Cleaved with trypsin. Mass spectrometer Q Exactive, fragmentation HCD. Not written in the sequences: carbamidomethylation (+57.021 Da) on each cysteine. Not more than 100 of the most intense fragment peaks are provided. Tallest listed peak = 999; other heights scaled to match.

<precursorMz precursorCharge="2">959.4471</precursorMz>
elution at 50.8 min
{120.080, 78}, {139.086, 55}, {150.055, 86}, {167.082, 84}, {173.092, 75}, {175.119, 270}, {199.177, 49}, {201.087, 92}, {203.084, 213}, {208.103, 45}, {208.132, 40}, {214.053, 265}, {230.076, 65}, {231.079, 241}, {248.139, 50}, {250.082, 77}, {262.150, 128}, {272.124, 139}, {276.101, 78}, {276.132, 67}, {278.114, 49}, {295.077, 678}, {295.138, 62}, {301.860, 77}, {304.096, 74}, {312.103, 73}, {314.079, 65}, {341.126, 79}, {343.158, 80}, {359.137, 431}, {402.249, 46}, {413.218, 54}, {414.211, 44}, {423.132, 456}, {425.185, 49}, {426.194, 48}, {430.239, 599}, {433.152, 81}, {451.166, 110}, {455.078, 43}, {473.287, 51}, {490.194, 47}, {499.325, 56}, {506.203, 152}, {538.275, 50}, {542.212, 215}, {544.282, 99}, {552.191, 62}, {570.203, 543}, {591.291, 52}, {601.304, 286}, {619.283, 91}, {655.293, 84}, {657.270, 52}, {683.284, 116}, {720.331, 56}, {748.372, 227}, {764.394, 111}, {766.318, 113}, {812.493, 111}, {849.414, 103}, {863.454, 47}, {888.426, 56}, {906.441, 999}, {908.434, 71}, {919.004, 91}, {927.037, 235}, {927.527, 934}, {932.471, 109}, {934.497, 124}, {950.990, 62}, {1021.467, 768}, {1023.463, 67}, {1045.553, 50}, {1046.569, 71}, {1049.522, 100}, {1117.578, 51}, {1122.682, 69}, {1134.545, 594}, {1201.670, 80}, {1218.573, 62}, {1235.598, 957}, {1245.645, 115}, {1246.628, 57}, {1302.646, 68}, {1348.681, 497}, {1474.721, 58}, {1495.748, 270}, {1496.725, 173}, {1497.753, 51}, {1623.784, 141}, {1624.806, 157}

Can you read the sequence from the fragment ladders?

Precursor m/z = 959.4471, charge = 2+, neutral mass = 1916.880 Da.

y series | from C-terminus | start H2O + H+ (19.018):
y1 175.119: +156.101 = R
y2 262.150: +87.031 = S
y4 430.239: +168.089 = a gap that may be A + P (this step gives no order)
y5 544.282: +114.043 = N
y6 601.304: +57.022 = G
y7 748.372: +147.068 = F
y8 849.414: +101.042 = T
y9 906.441: +57.027 = G
y10 1021.467: +115.026 = D
y11 1134.545: +113.078 = L/I
y12 1235.598: +101.053 = T
y13 1348.681: +113.083 = L/I
y14 1495.748: +147.067 = F
From the last y ion to the whole peptide (MH+): 422.14 = an open gap

b ladder as read from the N-terminus, with a proton (1.007) as the base:
b2 295.077: +294.070 = a gap consistent with M(+15.99) + M(+15.99)
b3 423.132: +128.055 = Q
b4 570.203: +147.071 = F
b5 683.284: +113.081 = L/I

Together the steps give [294.070]QFLTLDGTFGN[168.089]SR, with each open stretch written as its mass. L = Leu or Ile.

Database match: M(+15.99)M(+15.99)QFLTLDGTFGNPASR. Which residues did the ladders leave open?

294.070 = M(+15.99)M(+15.99) (calculated 294.071)
168.089 = PA (calculated 168.090)
Calculated mass 1916.876 Da; observed 1916.880 Da.

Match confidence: 99%
Assignments: 120.08 F immonium | 175.12 y1 | 231.08 b2-CH4SO | 248.14 int QF-CO | 262.15 y2 | 276.10 int M(+15.99)Q | 276.13 int QF | 295.08 b2 | 359.14 b3-CH4SO | 413.22 y4-NH3 | 423.13 b3 | 430.24 y4 | 506.20 b4-CH4SO | 542.21 a4 | 544.28 y5 | 552.19 b4-H2O | 570.20 b4 | 601.30 y6 | 655.29 a5 | 683.28 b5 | 720.33 b6-CH4SO | 748.37 y7 | 766.32 b6-H2O | 849.41 y8 | 888.43 y9-H2O | 906.44 y9 | 1021.47 y10 | 1134.55 y11 | 1218.57 y12-NH3 | 1235.60 y12 | 1348.68 y13 | 1495.75 y14